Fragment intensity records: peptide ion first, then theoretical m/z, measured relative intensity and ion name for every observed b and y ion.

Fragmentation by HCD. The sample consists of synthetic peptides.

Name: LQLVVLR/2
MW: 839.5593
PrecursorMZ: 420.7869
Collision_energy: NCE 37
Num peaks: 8
175.1190 46 y1
242.1499 37 b2
288.2030 16 y2
355.2340 14 b3
387.2714 27 y3
486.3398 49 y4
599.4239 100 y5
727.4825 15 y6

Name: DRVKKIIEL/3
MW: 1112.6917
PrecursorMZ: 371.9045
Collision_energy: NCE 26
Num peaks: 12
132.1019 68 y1
261.1445 3 y2
272.1353 6 b2
314.2005 11 b5^2
370.7425 23 b6^2
371.2037 3 b3
427.2845 43 b7^2
491.8058 100 b8^2
499.2987 17 b4
615.4076 2 y5
627.3937 10 b5
740.4777 11 b6

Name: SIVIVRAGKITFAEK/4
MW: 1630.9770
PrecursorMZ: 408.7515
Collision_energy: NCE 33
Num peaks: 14
147.1128 48 y1
201.1234 69 b2
276.1554 18 y2
347.1925 29 y3
444.9381 9 y12^3
477.9609 13 y13^3
494.2609 25 y4
560.8273 5 y10^2
595.3086 50 y5
610.3615 100 y11^2
666.9036 100 y12^2
708.3926 10 y6
716.4377 6 y13^2
964.5462 3 y9

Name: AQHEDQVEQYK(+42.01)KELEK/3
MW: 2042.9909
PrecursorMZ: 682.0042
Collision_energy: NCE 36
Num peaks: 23
147.1128 56 y1
200.1030 25 b2
276.1554 21 y2
337.1619 28 b3
389.2395 26 y3
466.2045 25 b4
490.2766 13 y7^2
518.2820 41 y4
554.3058 5 y8^2
581.2314 31 b5
646.3770 70 y5
709.2900 100 b6
789.9041 14 y12^2
808.3584 50 b7
816.4825 56 y6
854.4254 15 y13^2
922.9549 47 y14^2
937.4010 30 b8
979.5459 58 y7
1065.4596 8 b9
1107.6045 24 y8
1228.5229 7 b10
1236.6471 29 y9

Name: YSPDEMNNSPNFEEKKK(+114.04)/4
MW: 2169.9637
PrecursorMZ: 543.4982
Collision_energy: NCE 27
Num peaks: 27
251.1026 21 b2
261.1557 5 y1
378.5365 5 y8^3
389.2507 3 y2
407.5472 3 y9^3
461.7533 3 y6^2
463.1823 1 b4
517.3456 4 y3
518.7747 8 y7^2
567.3011 100 y8^2
592.2249 17 b5
610.8171 36 y9^2
640.9634 23 y15^3
646.3882 4 y4
667.8386 28 y10^2
669.9741 2 y16^3
723.2654 6 b6
724.8600 23 y11^2
775.4308 5 y5
790.3803 3 y12^2
837.3083 4 b7
854.9016 2 y13^2
912.4150 2 y14^2
922.4993 6 y6
951.3513 1 b8
1036.5422 2 y7
1133.5950 4 y8

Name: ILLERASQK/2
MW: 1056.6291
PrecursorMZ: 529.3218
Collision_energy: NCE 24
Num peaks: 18
147.1128 28 y1
227.1754 55 b2
275.1714 6 y2
340.2595 7 b3
362.2034 5 y3
416.2378 43 y7^2
433.2405 4 y4
456.2691 4 b8^2
469.3021 6 b4
472.7798 57 y8^2
589.3416 15 y5
625.4032 4 b5
696.4403 6 b6
718.3842 25 y6
783.4723 16 b7
831.4683 100 y7
911.5309 40 b8
944.5524 16 y8

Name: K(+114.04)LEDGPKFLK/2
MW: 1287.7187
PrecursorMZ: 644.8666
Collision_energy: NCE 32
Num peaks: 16
147.1128 69 y1
260.1969 31 y2
356.2292 21 b2
407.2653 31 y3
485.2718 22 b3
515.2719 9 b8^2
600.2988 15 b4
632.4130 9 y5
689.4344 65 y6
754.3730 8 b6
804.4614 41 y7
882.4680 18 b7
933.5040 100 y8
1029.5364 33 b8
1046.5880 43 y9
1142.6205 28 b9

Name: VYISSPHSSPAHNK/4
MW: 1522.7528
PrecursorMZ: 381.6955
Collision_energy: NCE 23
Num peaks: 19
261.1557 4 y2
263.1390 10 b2
283.6559 1 y5^2
325.4983 2 y9^3
383.5196 5 y11^3
398.2146 2 y3
421.2143 12 y12^3
421.8754 3 b12^3
439.2174 10 y8^2
475.5688 4 y13^3
479.7351 1 b9^2
487.7438 29 y9^2
531.2598 14 y10^2
574.7758 100 y11^2
631.3178 10 y12^2
632.3094 2 b12^2
653.3365 3 y6
740.3686 5 y7
877.4275 1 y8

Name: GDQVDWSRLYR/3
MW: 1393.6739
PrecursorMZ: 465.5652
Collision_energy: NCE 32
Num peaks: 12
173.0557 21 b2
175.1190 15 y1
301.1143 9 b3
304.1874 3 y4^2
338.1823 4 y2
347.7034 19 y5^2
440.7430 100 y6^2
451.2664 6 y3
498.2565 98 y7^2
547.7907 90 y8^2
611.8200 49 y9^2
669.3335 2 y10^2

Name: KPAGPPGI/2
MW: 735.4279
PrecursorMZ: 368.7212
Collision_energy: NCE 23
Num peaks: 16
132.1019 37 y1
189.1234 2 y2
226.1368 11 b5^2
226.1550 5 b2
274.6632 14 b6^2
286.1761 26 y3
297.1921 11 b3
303.1739 8 b7^2
354.2136 29 b4
383.2289 12 y4
440.2504 8 y5
451.2664 58 b5
511.2875 3 y6
548.3191 3 b6
605.3406 100 b7
608.3402 4 y7

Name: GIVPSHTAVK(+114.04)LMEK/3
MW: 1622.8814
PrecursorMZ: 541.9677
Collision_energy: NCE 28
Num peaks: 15
147.1128 4 y1
171.1128 19 b2
270.1812 6 b3
276.1554 2 y2
407.1959 3 y3
520.2800 4 y4
585.8186 10 y9^2
629.3347 7 y10^2
677.8610 100 y11^2
692.3726 1 b7
727.3952 48 y12^2
762.4178 4 y5
861.4863 3 y6
932.5234 4 y7
1033.5710 5 y8

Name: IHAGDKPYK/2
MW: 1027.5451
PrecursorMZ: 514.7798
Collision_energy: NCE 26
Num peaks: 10
147.1128 4 y1
251.1503 63 b2
322.1874 15 b3
407.2289 9 y3
458.2378 84 y8^2
494.2358 9 b5
535.3239 12 y4
707.3723 22 y6
778.4094 100 y7
882.4468 9 b8

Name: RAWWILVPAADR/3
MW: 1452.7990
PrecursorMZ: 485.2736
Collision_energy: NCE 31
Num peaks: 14
175.1190 12 y1
265.1401 33 y5^2
300.6557 4 b4^2
357.1977 3 b5^2
361.1830 5 y3
414.2248 1 b3
432.2201 12 y4
529.2729 100 y5
600.3041 22 b4
628.3413 10 y6
713.3882 41 b5
741.4254 9 y7
826.4722 44 b6
925.5406 9 b7